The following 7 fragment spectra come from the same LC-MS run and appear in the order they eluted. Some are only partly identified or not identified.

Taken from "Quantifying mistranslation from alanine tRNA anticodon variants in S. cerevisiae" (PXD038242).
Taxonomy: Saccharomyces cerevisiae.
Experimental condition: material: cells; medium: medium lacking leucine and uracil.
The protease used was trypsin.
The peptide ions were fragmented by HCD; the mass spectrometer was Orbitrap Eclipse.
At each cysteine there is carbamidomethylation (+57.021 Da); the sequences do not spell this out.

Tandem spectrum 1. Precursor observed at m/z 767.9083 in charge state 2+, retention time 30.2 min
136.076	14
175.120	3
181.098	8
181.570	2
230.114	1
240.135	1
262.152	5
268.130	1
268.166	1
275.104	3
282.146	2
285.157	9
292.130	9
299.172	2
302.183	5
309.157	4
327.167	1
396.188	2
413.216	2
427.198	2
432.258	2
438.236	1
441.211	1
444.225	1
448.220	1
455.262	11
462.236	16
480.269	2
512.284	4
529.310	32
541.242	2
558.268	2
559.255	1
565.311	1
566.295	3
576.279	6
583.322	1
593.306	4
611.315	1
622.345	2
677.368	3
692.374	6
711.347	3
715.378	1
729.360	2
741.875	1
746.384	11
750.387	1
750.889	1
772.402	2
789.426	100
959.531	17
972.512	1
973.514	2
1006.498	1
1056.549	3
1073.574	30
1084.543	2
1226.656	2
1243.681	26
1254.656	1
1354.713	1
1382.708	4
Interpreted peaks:
136.076	imm(Y)
175.120	y1
262.152	y2
268.166	internal K[+42.0106]P
275.104	b2-NH3
285.157	internal K[+42.0106]N
292.130	b2
299.172	internal QK[+42.0106]
413.216	b6-H2O++
432.258	y3
444.225	b3-H2O
455.262	internal K[+42.0106]NK[+42.0106]
462.236	b3
480.269	y7++
512.284	y4-NH3
529.310	y4
558.268	b4-H2O
559.255	b4-NH3
576.279	b4
583.322	internal QK[+42.0106]NK[+42.0106]
622.345	y9++
677.368	y10-H2O++
692.374	y5
729.360	b5-NH3
746.384	b5
772.402	y6-NH3
789.426	y6
959.531	y7
1006.498	b7
1056.549	y8-NH3
1073.574	y8
1226.656	y9-NH3
1243.681	y9
1354.713	y10-NH3
Top hit: YQK[+42.0106]NK[+42.0106]PYPK[+42.0106]SR (very likely, 90%)

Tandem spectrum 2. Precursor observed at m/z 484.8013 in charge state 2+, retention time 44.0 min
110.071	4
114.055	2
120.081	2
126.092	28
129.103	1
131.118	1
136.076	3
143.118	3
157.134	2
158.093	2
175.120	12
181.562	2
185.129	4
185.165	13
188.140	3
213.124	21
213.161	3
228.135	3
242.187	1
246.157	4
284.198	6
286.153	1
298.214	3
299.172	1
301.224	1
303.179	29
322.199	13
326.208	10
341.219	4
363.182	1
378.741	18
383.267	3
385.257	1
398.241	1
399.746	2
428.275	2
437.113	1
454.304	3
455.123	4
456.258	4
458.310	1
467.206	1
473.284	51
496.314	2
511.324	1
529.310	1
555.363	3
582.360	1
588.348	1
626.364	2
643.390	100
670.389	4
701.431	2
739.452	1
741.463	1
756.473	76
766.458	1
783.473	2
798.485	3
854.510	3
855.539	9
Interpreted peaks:
126.092	imm(K(ac)-NH3)
143.118	imm(K(ac))
157.134	a2
158.093	y1-NH3
175.120	y1
185.129	b2
298.214	b3
385.257	y3
555.363	y4
670.389	y5
783.473	y6
854.510	y7
Top hit: IAIDK[+42.0106]PIR selected as M+1 (likely, 75%)

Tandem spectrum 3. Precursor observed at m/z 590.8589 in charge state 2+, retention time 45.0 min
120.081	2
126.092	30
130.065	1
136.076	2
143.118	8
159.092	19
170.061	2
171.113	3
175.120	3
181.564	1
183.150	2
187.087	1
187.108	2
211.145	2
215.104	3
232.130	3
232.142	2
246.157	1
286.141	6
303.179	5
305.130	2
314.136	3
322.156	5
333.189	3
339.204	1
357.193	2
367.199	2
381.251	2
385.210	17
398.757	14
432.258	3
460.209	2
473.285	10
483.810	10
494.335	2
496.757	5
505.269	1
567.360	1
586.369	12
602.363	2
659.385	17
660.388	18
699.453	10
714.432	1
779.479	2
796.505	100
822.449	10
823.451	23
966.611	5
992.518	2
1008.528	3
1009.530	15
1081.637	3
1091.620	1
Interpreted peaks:
126.092	imm(K(ac)-NH3)
143.118	imm(K(ac))
175.120	y1
183.150	internal PL-CO
187.108	a2
211.145	internal PL
215.104	b2
232.142	y2
286.141	internal DK[+42.0106]
303.179	y3
367.199	b3-H2O
381.251	internal K[+42.0106]PL
385.210	b3
398.757	y7++
473.285	y4
483.810	y8++
494.335	internal K[+42.0106]PLL
586.369	y5
699.453	y6
779.479	y7-NH3
796.505	y7
966.611	y8
1081.637	y9
Top hit: VDK[+42.0106]PLLK[+42.0106]AGR (very likely, 90%)

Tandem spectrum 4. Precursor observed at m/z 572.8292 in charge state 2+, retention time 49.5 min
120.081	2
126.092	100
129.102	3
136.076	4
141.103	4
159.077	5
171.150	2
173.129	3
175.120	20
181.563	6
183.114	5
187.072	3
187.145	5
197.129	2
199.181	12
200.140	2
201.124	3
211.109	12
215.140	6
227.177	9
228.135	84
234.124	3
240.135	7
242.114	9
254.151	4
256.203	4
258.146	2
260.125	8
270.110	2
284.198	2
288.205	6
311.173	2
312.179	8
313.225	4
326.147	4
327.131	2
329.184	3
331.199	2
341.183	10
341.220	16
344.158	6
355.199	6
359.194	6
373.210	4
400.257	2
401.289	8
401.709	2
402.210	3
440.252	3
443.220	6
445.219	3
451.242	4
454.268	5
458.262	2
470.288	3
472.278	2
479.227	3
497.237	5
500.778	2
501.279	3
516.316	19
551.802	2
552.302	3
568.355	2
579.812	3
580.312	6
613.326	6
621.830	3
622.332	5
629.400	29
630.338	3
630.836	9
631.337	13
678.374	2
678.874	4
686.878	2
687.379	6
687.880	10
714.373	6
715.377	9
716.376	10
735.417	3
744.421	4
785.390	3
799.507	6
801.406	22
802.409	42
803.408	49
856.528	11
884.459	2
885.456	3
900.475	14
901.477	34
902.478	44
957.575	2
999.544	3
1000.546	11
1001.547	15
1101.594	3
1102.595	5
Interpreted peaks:
126.092	imm(K(ac)-NH3)
159.077	a2
175.120	y1
187.072	b2
260.125	a3
270.110	b3-H2O
288.205	y2
327.131	b4-H2O
400.257	y6++
401.289	y3
470.288	y8-H2O++
497.237	b5-H2O
516.316	y4
629.400	y5
799.507	y6
856.528	y7
957.575	y8
Top hit: EGTGK[+42.0106]LDIIR selected as M+1 (very likely, 90%)

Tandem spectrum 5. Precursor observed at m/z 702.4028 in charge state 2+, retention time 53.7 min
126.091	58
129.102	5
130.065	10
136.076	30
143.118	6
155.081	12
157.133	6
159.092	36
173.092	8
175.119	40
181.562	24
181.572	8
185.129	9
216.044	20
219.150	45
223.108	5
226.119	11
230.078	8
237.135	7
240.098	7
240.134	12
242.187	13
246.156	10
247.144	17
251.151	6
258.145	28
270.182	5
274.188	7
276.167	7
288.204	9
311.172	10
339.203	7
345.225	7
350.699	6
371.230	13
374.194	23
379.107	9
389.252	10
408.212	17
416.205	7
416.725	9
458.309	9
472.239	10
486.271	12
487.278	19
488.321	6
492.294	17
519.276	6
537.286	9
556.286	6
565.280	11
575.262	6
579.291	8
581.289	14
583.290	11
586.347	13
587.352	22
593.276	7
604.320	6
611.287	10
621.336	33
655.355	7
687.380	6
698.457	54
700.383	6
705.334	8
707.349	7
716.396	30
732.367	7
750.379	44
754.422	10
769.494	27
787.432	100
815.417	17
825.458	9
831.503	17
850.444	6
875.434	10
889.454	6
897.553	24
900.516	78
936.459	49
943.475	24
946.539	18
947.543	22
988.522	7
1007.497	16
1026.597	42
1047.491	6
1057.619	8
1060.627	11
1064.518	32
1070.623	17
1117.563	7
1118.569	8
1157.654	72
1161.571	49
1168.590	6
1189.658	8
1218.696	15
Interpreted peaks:
126.091	imm(K(ac)-NH3)
143.118	imm(K(ac))
175.119	y1
219.150	a2
247.144	b2
288.204	y2
371.230	internal SK[+42.0106]L
458.309	y3
486.271	b4-H2O
587.352	y4
716.396	y5
787.432	y6
900.516	y7
1070.623	y8
1157.654	y9
Top hit: FVSK[+42.0106]LAEEK[+42.0106]IR (very likely, 90%)

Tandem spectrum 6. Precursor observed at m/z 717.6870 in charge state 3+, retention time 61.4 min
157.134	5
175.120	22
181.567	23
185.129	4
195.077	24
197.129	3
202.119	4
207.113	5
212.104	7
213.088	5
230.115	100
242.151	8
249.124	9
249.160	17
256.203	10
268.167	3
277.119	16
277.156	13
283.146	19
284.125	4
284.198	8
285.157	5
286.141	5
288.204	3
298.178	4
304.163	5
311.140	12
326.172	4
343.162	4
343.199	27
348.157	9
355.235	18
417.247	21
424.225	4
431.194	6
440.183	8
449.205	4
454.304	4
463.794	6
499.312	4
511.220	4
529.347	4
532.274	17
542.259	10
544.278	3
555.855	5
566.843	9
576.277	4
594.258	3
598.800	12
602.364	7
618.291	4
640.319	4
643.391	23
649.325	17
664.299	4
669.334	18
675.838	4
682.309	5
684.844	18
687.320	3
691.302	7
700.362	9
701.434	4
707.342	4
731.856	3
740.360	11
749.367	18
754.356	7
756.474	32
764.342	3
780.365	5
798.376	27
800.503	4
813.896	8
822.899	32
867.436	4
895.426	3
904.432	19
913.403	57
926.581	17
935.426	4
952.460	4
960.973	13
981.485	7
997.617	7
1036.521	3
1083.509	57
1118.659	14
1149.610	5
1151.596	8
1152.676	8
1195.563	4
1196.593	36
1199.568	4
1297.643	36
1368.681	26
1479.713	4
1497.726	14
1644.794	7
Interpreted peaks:
175.120	y1
202.119	a2
212.104	b2-H2O
213.088	b2-NH3
230.115	b2
242.151	internal QL
249.124	internal FE-CO
249.160	internal LY-CO
256.203	internal LK[+42.0106]-CO
277.119	internal FE
277.156	internal LY
283.146	internal YF-CO
284.198	internal LK[+42.0106]
286.141	internal K[+42.0106]D
304.163	y2
311.140	internal YF
326.172	b3-NH3
343.199	b3
348.157	internal FEA
417.247	y3
424.225	internal LYF
440.183	internal YFE
449.205	internal FEAT
511.220	internal YFEA
532.274	y4
542.259	y8++
598.800	y9++
640.319	y10-H2O++
649.325	y10++
669.334	y5
675.838	y11-H2O++
684.844	y11++
740.360	y12-H2O++
749.367	y12++
780.365	y6-H2O
798.376	y6
813.896	y13-H2O++
822.899	y13++
895.426	y14-H2O++
904.432	y14++
913.403	y7
952.460	y15-NH3++
960.973	y15++
1083.509	y8
1196.593	y9
1297.643	y10
1368.681	y11
1479.713	y12-H2O
1497.726	y12
1644.794	y13
Top hit: TQLYFEATLK[+42.0106]DEHDLER selected as M+1 (near certain, 99%)

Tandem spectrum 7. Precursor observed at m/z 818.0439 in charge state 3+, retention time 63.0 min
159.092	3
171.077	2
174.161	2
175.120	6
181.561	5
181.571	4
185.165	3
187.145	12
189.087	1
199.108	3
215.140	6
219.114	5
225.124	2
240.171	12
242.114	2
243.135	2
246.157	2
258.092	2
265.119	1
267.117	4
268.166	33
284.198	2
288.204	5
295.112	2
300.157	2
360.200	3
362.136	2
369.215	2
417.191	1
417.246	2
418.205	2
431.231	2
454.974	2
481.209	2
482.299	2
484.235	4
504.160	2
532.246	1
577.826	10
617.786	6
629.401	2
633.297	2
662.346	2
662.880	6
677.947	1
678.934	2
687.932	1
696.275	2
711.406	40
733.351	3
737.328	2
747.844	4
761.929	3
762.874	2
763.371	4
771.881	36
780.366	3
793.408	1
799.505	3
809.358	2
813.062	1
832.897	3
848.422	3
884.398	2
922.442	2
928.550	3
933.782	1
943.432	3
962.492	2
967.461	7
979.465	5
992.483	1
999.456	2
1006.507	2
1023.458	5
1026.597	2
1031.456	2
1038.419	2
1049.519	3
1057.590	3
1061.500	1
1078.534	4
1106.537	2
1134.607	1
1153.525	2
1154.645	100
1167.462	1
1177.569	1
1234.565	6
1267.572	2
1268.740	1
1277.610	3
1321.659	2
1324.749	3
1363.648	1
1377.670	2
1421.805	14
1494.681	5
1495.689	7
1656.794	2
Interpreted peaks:
175.120	y1
267.117	a2
295.112	b2
360.200	y4
532.246	y6
617.786	y12++
633.297	y7
747.844	y14++
780.366	y8
832.897	y15++
943.432	y9
1234.565	y12
1494.681	y14
1495.689	y14 isotope
Top hit: YMDTYLK[+42.0106]PYPGHYFTGDGAGR selected as M+1 (very likely, 90%)